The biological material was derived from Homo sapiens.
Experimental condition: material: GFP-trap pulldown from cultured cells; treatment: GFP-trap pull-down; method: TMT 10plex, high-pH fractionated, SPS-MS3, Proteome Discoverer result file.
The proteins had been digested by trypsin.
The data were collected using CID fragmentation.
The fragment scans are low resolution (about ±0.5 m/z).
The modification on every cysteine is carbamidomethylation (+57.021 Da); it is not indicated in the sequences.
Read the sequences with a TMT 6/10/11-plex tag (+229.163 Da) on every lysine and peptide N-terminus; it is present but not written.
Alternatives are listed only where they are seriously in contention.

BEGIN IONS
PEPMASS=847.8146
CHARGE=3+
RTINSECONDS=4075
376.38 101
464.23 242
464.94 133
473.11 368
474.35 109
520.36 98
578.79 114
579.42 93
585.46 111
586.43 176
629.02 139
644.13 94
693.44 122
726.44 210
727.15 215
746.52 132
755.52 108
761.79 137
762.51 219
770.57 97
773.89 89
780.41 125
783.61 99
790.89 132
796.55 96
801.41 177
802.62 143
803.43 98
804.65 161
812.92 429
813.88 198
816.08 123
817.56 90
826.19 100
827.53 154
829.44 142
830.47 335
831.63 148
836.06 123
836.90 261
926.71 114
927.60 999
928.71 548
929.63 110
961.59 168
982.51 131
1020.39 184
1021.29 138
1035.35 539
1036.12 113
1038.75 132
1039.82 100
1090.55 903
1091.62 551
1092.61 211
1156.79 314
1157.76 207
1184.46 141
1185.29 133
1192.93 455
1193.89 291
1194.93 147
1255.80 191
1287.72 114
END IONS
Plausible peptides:
#1 ELNNTCEPVVTQPKPK, 0.99
Chemical formula: C103[13C]12H192N25[15N]3O33S
Mass error: -0.8 ppm
Matched intensity: 49%
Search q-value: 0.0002
From protein: Heat shock protein 105 kDa (HSPH1, Q92598)
Protein's organism: Homo sapiens
Measured neutral mass: 2540.422 Da
Peak assignments: 376.38 [y_1], 473.11 [y_2], 830.47 [y_3], 927.60 [y_4], 1156.79 [y_6], 1255.80 [y_7], 726.44 [y_9++], 790.89 [y_10++], 586.43 [b_3], 801.41 [b_5], 961.59 [b_6], 1090.55 [b_7], 644.13 [b_9++], 693.44 [b_10++], 585.46 [b_8-H2O++], 1035.35 [b_14++ or y_14++], 831.63 [y_3 M+1], 928.71 [y_4 M+1], 1091.62 [b_7 M+1], 1157.76 [y_6 M+1]